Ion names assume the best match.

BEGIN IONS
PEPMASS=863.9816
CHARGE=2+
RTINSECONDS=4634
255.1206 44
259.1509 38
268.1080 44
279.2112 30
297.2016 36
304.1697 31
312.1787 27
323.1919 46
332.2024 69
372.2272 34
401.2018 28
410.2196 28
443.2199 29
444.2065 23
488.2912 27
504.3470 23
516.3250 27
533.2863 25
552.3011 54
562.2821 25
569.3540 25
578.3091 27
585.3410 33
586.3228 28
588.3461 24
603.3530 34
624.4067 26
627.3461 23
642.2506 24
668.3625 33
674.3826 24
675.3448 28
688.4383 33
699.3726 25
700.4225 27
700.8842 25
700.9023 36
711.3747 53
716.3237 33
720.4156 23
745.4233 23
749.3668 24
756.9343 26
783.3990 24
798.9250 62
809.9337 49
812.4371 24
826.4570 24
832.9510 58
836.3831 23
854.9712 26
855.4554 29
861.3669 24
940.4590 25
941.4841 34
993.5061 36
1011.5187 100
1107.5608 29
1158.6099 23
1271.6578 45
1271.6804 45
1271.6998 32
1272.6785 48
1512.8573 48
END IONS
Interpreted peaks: [(711.3747, "y(7)"), (812.4371, "y(8)"), (1011.5187, "y(11)"), (1271.6804, "y(13)"), (1512.8573, "y(15)"), (756.9343, "y(15)++"), (603.3530, "b(5)"), (443.2199, "y(5)-H2O"), (444.2065, "y(5)-NH3"), (993.5061, "y(11)-H2O"), (627.3461, "y(13)-H2O++"), (585.3410, "b(5)-H2O"), (586.3228, "b(5)-NH3"), (854.9712, "parent-H2O++"), (1272.6785, "y(13) isotope")]
Top candidate: DVLKFLAAGTHLGGTNL - 90%
Modified residues: none
Elemental formula: C78H127N21O23
Bonds covered: 6 of 16
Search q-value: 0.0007
Precursor neutral mass: 1725.949 Da
Order not shown by the fragments: D1-V2, L3-K4, A7-G9, H11-L17

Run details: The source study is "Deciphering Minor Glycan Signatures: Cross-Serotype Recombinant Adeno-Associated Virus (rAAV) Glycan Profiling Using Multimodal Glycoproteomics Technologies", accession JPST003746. rAAV preparations enriched with Urtica dioica lectin at protein level, optionally Asp-N digested and glycopeptides re-enriched with UDA; LC-MS/MS on timsTOF fleX for glycopeptide identification. Recorded for this sample: organism: adeno-associated virus (recombinant vector); strain: AAV serotype 5; material: purified recombinant AAV vector preparation. Proteolysis was carried out with Asp-N. Instrument of acquisition: timsTOF fleX MALDI-2.